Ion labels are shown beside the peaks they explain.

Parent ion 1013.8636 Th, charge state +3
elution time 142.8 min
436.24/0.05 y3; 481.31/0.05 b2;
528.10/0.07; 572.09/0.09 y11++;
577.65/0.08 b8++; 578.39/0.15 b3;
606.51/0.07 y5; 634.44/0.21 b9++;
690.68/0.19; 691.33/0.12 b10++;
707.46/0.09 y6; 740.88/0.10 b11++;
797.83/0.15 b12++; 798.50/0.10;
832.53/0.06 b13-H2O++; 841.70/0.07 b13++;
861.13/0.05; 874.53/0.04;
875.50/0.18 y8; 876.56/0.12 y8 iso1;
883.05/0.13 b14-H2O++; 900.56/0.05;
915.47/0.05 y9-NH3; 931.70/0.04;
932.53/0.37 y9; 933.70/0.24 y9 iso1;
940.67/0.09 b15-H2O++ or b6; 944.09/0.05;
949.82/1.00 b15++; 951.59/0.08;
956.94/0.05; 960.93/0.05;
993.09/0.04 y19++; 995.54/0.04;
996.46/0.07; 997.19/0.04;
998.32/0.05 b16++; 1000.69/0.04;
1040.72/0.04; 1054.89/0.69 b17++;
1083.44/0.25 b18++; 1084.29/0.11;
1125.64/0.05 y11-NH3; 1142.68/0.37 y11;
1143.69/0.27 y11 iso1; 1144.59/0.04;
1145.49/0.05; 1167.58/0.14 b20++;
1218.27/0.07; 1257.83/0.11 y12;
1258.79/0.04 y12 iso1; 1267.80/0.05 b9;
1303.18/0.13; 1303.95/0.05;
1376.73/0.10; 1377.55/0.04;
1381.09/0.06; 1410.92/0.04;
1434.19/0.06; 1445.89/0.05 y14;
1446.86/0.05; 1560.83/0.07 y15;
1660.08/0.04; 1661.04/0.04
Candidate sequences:
1) [TMT6plex]-NHPNTFDVIIVDSTDPIGPATGLFNR | very strong, 99%
Mods: a TMT 6/10/11-plex tag on the N-terminus | Molecular formula: C133[13C]4H212N35[15N]O42 | Monoisotopic mass: 3038.5664 Da | Precursor mass error: +0.8 ppm | Matched intensity: 75% | Bond coverage: 17 of 25 | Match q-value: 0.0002 | Protein's organism: Paratrimastix pyriformis | Observed mass: 3038.569 Da

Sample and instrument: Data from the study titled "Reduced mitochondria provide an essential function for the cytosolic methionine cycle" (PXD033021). The material is from Paratrimastix pyriformis. Experimental condition: material: cells; tmt channels: differential centrifugation subcellular fractions (LOPIT). Digestion enzyme: trypsin. The mass spectrometer used was Orbitrap Fusion, with CID as the fragmentation method. Expect fragment mass errors of up to 0.5 m/z.